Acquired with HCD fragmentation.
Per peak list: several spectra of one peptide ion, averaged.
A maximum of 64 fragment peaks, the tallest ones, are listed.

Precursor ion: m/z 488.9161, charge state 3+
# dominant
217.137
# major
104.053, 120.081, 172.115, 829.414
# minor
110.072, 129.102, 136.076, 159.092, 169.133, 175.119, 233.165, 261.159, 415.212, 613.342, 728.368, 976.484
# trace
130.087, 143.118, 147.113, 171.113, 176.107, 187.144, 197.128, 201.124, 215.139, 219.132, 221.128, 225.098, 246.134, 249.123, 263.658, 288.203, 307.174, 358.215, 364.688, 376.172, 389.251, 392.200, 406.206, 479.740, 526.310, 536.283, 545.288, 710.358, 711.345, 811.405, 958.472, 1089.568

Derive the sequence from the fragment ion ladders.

The precursor appears at m/z 488.9161 with charge 3+; its neutral mass is 1463.726 Da.

The y series is read from the C-terminus and starts from water plus a proton (19.018):
y1 175.119: +156.101 = R
y2 288.203: +113.084 = L/I
y3 389.251: +101.048 = T
y4 526.310: +137.059 = H
y5 613.342: +87.032 = S
y6 728.368: +115.026 = a gap consistent with D
y7 829.414: +101.046 = T
y8 976.484: +147.070 = F
y9 1089.568: +113.084 = L/I
Delta (MH+ - last y): 375.17 = a gap, left open

Result: <gap 375.17>LFT<gap 115.026>SHTLR, incomplete where a mass is shown. Read L as L or I.

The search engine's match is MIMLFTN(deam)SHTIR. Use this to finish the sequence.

375.17 Da is MIM, whose residues add up to 375.165.
115.026 Da is N(deam), whose residues add up to 115.027.
Total: 1463.726 Da calculated, 1463.726 Da from the precursor.

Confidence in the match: 0.99
Annotation: [(104.053, "immonium M"), (110.072, "immonium H"), (120.081, "immonium F"), (175.119, "y1"), (187.144, "int. TI-CO"), (197.128, "int. TI-H2O"), (215.139, "int. TI"), (217.137, "a2"), (221.128, "int. FT-CO"), (225.098, "int. SH"), (233.165, "int. LF-CO"), (249.123, "int. FT"), (261.159, "int. LF"), (263.658, "y4 2+"), (288.203, "y2"), (307.174, "y5 2+"), (358.215, "int. IML"), (364.688, "y6 2+"), (376.172, "b3"), (389.251, "y3"), (392.200, "int. MLF"), (406.206, "y7-H2O 2+"), (415.212, "y7 2+"), (479.740, "y8-H2O 2+"), (526.310, "y4"), (536.283, "y9-H2O 2+"), (545.288, "y9 2+"), (613.342, "y5"), (710.358, "y6-H2O"), (711.345, "y6-NH3"), (728.368, "y6"), (811.405, "y7-H2O"), (829.414, "y7"), (958.472, "y8-H2O"), (976.484, "y8"), (1089.568, "y9")]